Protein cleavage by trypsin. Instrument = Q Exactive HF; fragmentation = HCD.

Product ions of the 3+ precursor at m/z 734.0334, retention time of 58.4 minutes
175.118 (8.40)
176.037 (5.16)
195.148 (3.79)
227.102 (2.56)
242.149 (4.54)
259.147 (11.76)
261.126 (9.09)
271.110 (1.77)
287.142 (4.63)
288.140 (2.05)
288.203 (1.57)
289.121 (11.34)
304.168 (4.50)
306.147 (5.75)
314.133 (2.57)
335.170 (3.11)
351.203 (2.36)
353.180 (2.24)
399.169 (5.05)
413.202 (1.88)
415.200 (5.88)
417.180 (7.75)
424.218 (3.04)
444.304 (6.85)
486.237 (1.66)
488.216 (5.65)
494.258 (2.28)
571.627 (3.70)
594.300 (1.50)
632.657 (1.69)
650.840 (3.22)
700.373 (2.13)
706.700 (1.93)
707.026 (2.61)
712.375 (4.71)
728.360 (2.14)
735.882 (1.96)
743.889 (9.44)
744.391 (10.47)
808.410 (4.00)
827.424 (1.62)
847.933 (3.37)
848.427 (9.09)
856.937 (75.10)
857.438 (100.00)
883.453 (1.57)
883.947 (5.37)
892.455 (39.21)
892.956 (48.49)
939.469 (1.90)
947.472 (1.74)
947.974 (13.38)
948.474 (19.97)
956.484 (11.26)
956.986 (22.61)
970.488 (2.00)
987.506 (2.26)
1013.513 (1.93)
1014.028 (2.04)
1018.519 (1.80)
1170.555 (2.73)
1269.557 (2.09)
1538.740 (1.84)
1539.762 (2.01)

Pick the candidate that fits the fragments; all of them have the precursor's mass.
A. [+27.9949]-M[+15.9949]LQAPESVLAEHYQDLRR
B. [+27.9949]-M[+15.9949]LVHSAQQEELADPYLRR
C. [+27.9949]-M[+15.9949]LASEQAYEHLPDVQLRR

Answer: A
Matched b and y ion counts: 16 for A, 5 for B and 5 for C.

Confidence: 90%
Annotation: {"y1": 175.118, "b1": 176.037, "int(PE)": 227.102, "int(LQ)": 242.149, "a2": 261.126, "b2-18": 271.110, "b2": 289.121, "int(PES)": 314.133, "b3-64": 353.180, "b3-18": 399.169, "int(PESV)": 413.202, "b3": 417.180, "b4-64": 424.218, "y3": 444.304, "b4": 488.216, "y7^2": 494.258, "y9^2": 594.300, "y10^2": 650.840, "y11^2": 700.373, "p-17^3": 728.360, "y12^2": 743.889, "y12^2 M+1": 744.391, "y13^2": 808.410, "y14-18^2": 847.933, "y14-17^2": 848.427, "y14^2": 856.937, "y14^2 M+1": 857.438, "y15-18^2": 883.453, "y15-17^2": 883.947, "y15^2": 892.455, "y15^2 M+1": 892.956, "y16-18^2": 947.472, "y16-17^2": 947.974, "y16-17^2 M+1": 948.474, "y16^2": 956.484, "y16^2 M+1": 956.986, "y7-17": 970.488, "y7": 987.506, "y9-17": 1170.555}